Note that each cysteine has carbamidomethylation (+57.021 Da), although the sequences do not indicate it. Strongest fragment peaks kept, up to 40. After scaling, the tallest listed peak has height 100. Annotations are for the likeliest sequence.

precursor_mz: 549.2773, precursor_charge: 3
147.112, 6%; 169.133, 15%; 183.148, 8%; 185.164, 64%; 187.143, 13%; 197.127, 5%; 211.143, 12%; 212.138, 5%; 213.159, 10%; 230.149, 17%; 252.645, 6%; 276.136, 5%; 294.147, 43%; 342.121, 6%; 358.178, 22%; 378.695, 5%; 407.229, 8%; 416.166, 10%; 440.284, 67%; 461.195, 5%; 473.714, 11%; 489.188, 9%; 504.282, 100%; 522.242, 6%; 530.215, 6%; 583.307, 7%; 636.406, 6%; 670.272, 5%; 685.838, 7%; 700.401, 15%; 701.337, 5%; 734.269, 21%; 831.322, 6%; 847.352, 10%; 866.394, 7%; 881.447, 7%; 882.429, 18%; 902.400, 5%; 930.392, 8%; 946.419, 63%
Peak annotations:
* 147.112 = y1
* 169.133 = internal PV-CO
* 183.148 = internal PI-CO
* 185.164 = a2
* 197.127 = internal PV
* 211.143 = internal PI
* 213.159 = b2
* 230.149 = y2-CH4SO
* 252.645 = y4(2+)
* 276.136 = y2-H2O
* 294.147 = y2
* 342.121 = internal GM[Oxidation]H
* 358.178 = internal PIM[Oxidation]
* 407.229 = y3
* 440.284 = y4-CH4SO
* 473.714 = b8(2+)
* 489.188 = internal GM[Oxidation]HF
* 504.282 = y4
* 522.242 = b9(2+)
* 530.215 = internal HFMN
* 636.406 = y6-CH4SO
* 700.401 = y6
* 701.337 = b6
* 882.429 = b8-CH4SO
* 946.419 = b8
Peptide matches:
  VIGM[Oxidation]HFMNPVPIM[Oxidation]K, 80%
  VIGMHFM[Oxidation]NPVPIM[Oxidation]K, 15%
The site of the modification is ambiguous.
From protein: 3-hydroxybutyryl-CoA dehydrogenase (Fjoh_3448, A5FEA7)
Taxon: Flavobacterium johnsoniae

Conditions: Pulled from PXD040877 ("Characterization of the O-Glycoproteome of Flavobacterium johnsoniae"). The sample was sourced from Flavobacterium johnsoniae UW101. Recorded for this sample: strain: UW101; material: soluble fraction; extract: SDS-PAGE gel bands, trypsin digest. Digestion: trypsin. MS used: Orbitrap Fusion Lumos.